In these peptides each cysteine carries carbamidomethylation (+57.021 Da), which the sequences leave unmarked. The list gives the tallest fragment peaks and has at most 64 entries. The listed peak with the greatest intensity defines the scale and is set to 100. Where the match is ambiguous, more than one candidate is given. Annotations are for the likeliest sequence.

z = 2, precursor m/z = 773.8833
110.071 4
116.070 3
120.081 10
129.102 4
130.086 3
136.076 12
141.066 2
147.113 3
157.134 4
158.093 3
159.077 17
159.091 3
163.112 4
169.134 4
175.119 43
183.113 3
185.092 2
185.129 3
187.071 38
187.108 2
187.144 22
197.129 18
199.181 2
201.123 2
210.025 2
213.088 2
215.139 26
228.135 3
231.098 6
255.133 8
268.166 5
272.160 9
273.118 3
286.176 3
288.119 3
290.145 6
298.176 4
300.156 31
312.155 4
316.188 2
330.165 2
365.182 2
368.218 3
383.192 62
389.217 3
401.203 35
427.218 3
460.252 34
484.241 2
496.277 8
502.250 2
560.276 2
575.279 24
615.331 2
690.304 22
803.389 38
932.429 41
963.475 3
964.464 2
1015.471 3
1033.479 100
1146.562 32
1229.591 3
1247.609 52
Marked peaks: 175.119 = y1 +R, 290.145 = y2 +D, 389.217 = y3 +V, 460.252 = y4 +A, 575.279 = y5 +D, 690.304 = y6 +D, 803.389 = y7 +I, 932.429 = y8 +E, 1033.479 = y9 +T, 1146.562 = y10 +L, 1247.609 = y11 +T, 187.071 = b2 +DA, 300.156 = b3 +I, 401.203 = b4 +T, 615.331 = b6 +LT, 158.093 = y1-NH3, 273.118 = y2-NH3, 1015.471 = y9-H2O, 1229.591 = y11-H2O, 383.192 = b4-H2O, 496.277 = b5-H2O, 159.077 = a2, 272.160 = a3, 157.134 = internal AI-CO, 185.129 = internal AI, 187.144 = internal IT-CO, 197.129 = internal IT-H2O, 213.088 = internal TE-H2O, 215.139 = internal IT, 231.098 = internal TE, 268.166 = internal AIT-H2O, 286.176 = internal AIT, 298.176 = internal TLT-H2O, 316.188 = internal TLT
Peptide candidates:
1. DAITLTEIDDAVDR 0.99
Elemental formula: C64H107N17O27 | Calculated mass: 1545.7522 Da | Explained intensity: 87% | Bond coverage: 12 of 13 | Protein match: ATP-dependent zinc metalloprotease FtsH (ftsH, Q31PP7) | Protein positions: 400-413 | Organism: Synechococcus elongatus

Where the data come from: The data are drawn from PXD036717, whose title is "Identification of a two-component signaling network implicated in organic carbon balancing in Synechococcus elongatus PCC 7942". Species sampled: Synechococcus elongatus PCC 7942 = FACHB-805. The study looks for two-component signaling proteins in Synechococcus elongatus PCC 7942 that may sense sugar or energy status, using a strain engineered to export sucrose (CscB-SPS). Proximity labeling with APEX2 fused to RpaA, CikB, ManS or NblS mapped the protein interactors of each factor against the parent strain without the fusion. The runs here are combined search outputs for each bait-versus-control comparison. Conditions of this sample: strain: PCC 7942; material: cells; genotype: sucrose export strain (CscB-SPS); extract: streptavidin-enriched biotinylated proteins; comparison: RpaA-APEX2 bait versus parent strain without fusion. The proteins had been digested by trypsin. Instrument = Q Exactive. Charge deconvolution was applied to those fragments whose charge was readable.